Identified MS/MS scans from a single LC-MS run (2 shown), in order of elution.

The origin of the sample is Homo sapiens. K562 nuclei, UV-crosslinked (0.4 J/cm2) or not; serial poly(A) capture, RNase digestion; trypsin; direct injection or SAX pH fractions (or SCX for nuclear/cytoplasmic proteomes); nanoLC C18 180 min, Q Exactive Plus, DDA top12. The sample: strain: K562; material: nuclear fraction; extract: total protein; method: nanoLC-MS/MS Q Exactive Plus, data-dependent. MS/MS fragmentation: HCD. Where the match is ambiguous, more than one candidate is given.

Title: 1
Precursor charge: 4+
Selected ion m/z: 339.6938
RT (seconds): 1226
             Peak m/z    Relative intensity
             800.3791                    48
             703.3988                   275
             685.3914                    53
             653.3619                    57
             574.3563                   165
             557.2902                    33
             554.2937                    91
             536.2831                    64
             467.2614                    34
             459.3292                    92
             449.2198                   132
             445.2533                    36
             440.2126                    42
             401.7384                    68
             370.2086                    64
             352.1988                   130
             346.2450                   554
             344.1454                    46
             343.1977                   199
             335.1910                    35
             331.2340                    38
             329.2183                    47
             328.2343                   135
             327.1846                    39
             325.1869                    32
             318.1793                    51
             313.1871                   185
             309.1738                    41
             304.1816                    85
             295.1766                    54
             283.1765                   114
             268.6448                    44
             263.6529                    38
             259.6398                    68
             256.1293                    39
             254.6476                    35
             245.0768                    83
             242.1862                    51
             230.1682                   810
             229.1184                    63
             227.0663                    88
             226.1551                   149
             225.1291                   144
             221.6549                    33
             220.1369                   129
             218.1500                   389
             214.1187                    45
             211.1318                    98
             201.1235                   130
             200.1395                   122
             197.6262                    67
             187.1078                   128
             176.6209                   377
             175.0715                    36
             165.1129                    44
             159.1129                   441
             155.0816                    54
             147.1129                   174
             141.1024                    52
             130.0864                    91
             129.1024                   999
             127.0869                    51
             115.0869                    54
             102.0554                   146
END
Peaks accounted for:
102.0554 → immonium E
127.0869 → internal GP-CO
129.1024 → y1-H2O+
130.0864 → y1-NH3+
147.1129 → y1+
155.0816 → internal GP
159.1129 → internal SV-CO
165.1129 → y3-NH3++
175.0715 → internal SS
187.1078 → internal SV
200.1395 → y2-H2O+
201.1235 → y2-NH3+
218.1500 → y2+
221.6549 → y4-NH3++
225.1291 → b5-H2O++
226.1551 → b2+
227.0663 → internal ED-H2O
229.1184 → internal VE
230.1682 → y4++
242.1862 → internal IK
245.0768 → internal ED
268.6448 → b6-H2O++
283.1765 → b3+
318.1793 → b7-H2O++
327.1846 → b7++
328.2343 → y3-H2O+
329.2183 → y3-NH3+
335.1910 → precursor-H2O++++
343.1977 → y6-H2O++
344.1454 → internal VED
346.2450 → y3+
352.1988 → y6++
370.2086 → internal KGPS
401.7384 → y7++
440.2126 → b9-H2O++
445.2533 → y8++
449.2198 → b9++
459.3292 → y4+
467.2614 → b5+
536.2831 → b6-H2O+
554.2937 → b6+
557.2902 → y11-NH3++
574.3563 → y5+
653.3619 → b7+
685.3914 → y6-H2O+
703.3988 → y6+
Putative peptide: PKGPSSVEDIKAK, probability 99%
Mods: none | Error: +0.3 ppm | Matched intensity: 82% | Protein match: Nucleophosmin (NPM1, P06748)

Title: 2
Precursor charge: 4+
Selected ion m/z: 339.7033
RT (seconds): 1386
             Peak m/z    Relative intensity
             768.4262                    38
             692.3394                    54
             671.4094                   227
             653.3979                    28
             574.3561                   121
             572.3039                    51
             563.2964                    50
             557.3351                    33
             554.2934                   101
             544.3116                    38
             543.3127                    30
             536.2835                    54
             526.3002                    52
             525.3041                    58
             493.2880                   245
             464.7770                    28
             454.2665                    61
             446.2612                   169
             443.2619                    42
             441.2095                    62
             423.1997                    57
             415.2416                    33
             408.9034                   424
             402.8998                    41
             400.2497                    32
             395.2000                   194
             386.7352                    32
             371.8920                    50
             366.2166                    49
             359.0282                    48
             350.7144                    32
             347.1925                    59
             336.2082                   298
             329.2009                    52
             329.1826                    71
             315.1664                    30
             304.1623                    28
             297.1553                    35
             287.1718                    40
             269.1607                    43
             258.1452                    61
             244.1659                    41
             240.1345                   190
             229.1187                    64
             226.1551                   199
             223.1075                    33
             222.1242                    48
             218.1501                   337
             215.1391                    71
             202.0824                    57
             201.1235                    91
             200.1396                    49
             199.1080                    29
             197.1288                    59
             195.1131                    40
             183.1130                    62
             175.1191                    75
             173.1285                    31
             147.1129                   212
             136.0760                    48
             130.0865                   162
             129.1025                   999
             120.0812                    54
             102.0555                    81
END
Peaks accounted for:
102.0555 → immonium E
129.1025 → y1-H2O+
130.0865 → y1-NH3+
147.1129 → y1+
200.1396 → y2-H2O+
201.1235 → y2-NH3+
202.0824 → internal GGS
215.1391 → a2+
218.1501 → y2+
240.1345 → internal GSL-H2O
258.1452 → internal GSL
297.1553 → internal EKG-H2O
315.1664 → internal EKG
329.1826 → y3-H2O+
336.2082 → y6++
347.1925 → y3+
371.8920 → y11+++
446.2612 → y4+
454.2665 → internal PKVE
464.7770 → y9++
493.2880 → y10++
525.3041 → internal PKVEA
544.3116 → a6+
554.2934 → b6-H2O+
557.3351 → y11++
572.3039 → b6+
574.3561 → y5+
653.3979 → y6-H2O+
671.4094 → y6+
Putative peptide: IEKGGSLPKVEAK, probability 99%
Mods: none | Error: +1.5 ppm | Matched intensity: 64% | Protein match: Nucleophosmin (NPM1, P06748)